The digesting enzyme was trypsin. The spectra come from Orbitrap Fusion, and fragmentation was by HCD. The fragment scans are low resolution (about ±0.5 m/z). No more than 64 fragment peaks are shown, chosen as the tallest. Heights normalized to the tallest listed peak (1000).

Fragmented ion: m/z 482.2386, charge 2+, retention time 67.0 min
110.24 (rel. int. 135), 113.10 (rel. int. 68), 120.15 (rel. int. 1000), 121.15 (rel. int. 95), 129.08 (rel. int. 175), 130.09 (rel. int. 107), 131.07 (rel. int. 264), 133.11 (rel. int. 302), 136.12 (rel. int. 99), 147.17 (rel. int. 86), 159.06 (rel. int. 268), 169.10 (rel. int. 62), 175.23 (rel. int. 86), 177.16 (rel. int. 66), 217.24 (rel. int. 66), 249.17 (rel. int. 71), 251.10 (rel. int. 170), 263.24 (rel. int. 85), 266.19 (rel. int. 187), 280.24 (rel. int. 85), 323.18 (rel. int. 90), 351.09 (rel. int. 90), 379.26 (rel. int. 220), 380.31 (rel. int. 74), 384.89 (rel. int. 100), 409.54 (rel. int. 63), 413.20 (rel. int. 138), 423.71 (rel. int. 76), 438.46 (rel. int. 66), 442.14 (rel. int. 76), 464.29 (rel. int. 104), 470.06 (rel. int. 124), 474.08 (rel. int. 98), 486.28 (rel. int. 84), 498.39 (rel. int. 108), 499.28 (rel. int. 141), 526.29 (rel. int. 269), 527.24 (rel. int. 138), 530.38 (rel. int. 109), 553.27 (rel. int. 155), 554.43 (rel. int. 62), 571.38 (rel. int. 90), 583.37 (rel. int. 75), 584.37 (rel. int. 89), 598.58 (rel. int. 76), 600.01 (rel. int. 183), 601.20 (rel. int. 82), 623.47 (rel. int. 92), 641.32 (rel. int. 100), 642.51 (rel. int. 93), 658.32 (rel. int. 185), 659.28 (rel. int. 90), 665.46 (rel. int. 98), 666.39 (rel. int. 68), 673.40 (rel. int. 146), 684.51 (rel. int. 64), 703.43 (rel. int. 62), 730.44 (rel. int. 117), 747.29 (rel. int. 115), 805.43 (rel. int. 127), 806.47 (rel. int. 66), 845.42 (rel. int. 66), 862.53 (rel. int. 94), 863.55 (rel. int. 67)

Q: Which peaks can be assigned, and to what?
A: 110.24 = immonium H; 120.15 = immonium F; 131.07 = a2; 133.11 = y1; 159.06 = b2; 280.24 = y2; 530.38 = y4; 553.27 = b6-H2O; 554.43 = b6-H2O M+1; 571.38 = b6; 583.37 = y5-H2O; 641.32 = y6-NH3; 658.32 = y6; 659.28 = y6 M+1; 684.51 = b7; 805.43 = y7; 806.47 = y7 M+1; 845.42 = y8-NH3; 862.53 = y8; 863.55 = y8 M+1

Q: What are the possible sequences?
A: TGFGAHLFN
Conf.: 0.99

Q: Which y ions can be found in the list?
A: y1, y2, y4, y6, y7 and y8.

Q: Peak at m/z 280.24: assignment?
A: The identity of the m/z 280.24 peak is y2: the last 2 residues (FN), charge 1+.

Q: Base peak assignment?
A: The ion immonium F accounts for m/z 120.15: the immonium ion of phenylalanine.

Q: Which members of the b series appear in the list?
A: b2, b6 and b7.